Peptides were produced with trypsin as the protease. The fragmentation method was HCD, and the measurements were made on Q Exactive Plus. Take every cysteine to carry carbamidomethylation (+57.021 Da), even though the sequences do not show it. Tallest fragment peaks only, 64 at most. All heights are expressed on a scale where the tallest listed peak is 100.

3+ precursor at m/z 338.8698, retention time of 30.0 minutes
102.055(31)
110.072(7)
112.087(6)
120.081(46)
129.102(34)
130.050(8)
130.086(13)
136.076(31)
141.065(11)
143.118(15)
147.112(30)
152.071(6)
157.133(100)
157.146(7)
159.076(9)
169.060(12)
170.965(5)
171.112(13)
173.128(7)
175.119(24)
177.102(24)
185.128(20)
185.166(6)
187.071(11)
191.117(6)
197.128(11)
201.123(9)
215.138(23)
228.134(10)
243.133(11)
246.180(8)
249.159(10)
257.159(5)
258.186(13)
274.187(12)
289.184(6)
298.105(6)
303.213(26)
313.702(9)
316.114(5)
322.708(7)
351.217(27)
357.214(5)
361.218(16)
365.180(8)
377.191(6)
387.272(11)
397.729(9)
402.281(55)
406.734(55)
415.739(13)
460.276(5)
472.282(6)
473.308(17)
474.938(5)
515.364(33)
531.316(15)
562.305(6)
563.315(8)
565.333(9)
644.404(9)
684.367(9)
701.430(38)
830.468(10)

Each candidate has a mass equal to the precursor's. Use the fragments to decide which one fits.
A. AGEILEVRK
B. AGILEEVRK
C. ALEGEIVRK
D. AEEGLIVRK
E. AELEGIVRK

Choice C (ALEGEIVRK). The b and y ions that match come to 7 for A, 5 for B, 13 for C, 6 for D and 8 for E.

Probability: 99%
Matched peaks: {"immonium E": 102.055, "immonium R-NH3": 112.087, "y1-H2O": 129.102, "y1-NH3": 130.086, "y1": 147.112, "a2": 157.133, "internal-EG-CO": 159.076, "internal-EG-H2O": 169.060, "b2": 185.128, "internal-EG": 187.071, "internal-LE-CO": 215.138, "internal-LE": 243.133, "y4++": 258.186, "y2": 303.213, "y5-H2O++": 313.702, "internal-EGE": 316.114, "y5++": 322.708, "y6++": 351.217, "y3": 402.281, "y7-H2O++": 406.734, "y7++": 415.739, "y8++": 472.282, "y4": 515.364, "y5": 644.404, "y6": 701.430, "y7": 830.468}